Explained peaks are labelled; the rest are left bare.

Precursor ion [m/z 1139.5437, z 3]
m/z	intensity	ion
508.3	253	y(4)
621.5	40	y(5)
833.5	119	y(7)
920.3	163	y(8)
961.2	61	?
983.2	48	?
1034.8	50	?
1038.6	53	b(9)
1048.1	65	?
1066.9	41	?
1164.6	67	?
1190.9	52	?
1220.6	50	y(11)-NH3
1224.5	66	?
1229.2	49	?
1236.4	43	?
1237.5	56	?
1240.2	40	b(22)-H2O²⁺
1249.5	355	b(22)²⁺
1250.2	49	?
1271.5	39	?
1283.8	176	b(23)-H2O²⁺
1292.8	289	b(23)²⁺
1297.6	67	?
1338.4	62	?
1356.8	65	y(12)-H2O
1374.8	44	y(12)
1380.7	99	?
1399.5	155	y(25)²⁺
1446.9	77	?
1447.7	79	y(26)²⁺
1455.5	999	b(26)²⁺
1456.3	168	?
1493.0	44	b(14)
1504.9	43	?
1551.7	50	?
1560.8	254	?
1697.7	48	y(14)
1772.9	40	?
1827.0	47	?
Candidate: FSC(cam)KPGFTIVGPNSVQC(cam)YHFGLSPDLPIC(triox)K (prob. 0.40)

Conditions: organism=Homo sapiens. Recorded for this sample: material: blood plasma, immunodepleted of 14 abundant proteins. Protease used: trypsin. Mass spectrometer LTQ Orbitrap Elite, fragmentation CID. MS2 resolution: low (0.5 m/z tolerance).